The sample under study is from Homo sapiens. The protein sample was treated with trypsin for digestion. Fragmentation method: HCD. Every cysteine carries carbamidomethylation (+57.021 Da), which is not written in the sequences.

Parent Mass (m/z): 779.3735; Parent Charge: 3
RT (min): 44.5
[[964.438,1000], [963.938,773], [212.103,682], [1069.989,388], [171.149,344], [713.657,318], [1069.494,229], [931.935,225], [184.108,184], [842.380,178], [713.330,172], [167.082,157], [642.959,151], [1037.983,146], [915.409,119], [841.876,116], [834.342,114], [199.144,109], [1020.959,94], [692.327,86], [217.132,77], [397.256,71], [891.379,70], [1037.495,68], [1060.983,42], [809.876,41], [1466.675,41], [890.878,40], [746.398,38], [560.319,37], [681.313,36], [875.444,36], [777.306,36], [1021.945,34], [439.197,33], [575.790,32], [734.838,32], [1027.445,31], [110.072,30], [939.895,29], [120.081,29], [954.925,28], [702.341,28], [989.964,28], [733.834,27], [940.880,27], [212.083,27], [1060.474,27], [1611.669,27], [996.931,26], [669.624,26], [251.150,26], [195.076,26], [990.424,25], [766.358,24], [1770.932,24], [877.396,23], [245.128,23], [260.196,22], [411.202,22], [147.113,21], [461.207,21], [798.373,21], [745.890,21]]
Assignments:
immonium H	110.072
immonium F	120.081
y1	147.113
a2	171.149
b2	199.144
y2	260.196
y3	397.256
y4	560.319
y8^2	575.790
y11-H2O^2	681.313
y18^3	713.330
y12^2	733.834
y5	746.398
y14-CH4SO^2	809.876
y14^2	841.876
y14^2 isotope	842.380
y6	875.444
y15^2	915.409
y16-CH4SO^2	931.935
y16-H2O^2	954.925
y16^2	963.938
y16^2 isotope	964.438
y17^2	1020.959
y18-H2O^2	1060.474
y18-NH3^2	1060.983
y18^2	1069.494
y18^2 isotope	1069.989
y12	1466.675
Peptide candidates:
- VVPNPFSESGGDM[Oxidation]KEWYHIK	confident
Precursor error: +1.9 ppm; From protein: DNA ligase 3 (LIG3, P49916); Position in protein: 122-141; Taxon: Homo sapiens; Order not shown by the fragments: S7-E8, S9-D12, M13-K14